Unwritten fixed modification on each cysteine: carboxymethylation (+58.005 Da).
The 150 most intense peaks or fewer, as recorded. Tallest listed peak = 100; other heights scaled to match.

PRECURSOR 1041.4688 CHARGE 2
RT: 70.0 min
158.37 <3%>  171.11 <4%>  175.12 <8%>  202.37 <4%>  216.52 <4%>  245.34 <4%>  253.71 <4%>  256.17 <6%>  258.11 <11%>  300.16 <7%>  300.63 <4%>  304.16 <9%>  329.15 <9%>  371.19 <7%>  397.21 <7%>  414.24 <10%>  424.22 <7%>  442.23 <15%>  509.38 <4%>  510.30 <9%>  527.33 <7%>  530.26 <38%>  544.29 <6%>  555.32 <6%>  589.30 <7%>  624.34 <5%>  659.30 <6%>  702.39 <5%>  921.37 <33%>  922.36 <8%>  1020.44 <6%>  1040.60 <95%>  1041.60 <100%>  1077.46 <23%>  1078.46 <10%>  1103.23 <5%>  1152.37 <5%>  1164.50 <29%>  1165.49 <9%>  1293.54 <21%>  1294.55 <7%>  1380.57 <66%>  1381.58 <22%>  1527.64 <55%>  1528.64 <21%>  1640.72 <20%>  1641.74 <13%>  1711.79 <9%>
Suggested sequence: LGEAALFSESGVCTEPEER - confident
Formula: C87H136N22O35S | Precursor error: -1.4 ppm
Annotated peaks: b2 at 171.11; y1 at 175.12; int AAL at 256.17; int GEA at 258.11; b3 at 300.16; y2 at 304.16; int GEAA at 329.15; b4 at 371.19; a5 at 414.24; b5-H2O at 424.22; b5 at 442.23; a6 at 527.33; y4 at 530.26; b6 at 555.32; y5 at 659.30; b7 at 702.39; y7 at 921.37; y8 at 1020.44; y9 at 1077.46; y9 M+1 at 1078.46; y10 at 1164.50; y10 M+1 at 1165.49; y11 at 1293.54; y11 M+1 at 1294.55; y12 at 1380.57; y12 M+1 at 1381.58; y13 at 1527.64; y13 M+1 at 1528.64; y14 at 1640.72

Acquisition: The sample originates from Mus musculus. Sample details: material: CD4+ T cells. Digestion protease: trypsin. The instrument was Orbitrap Fusion.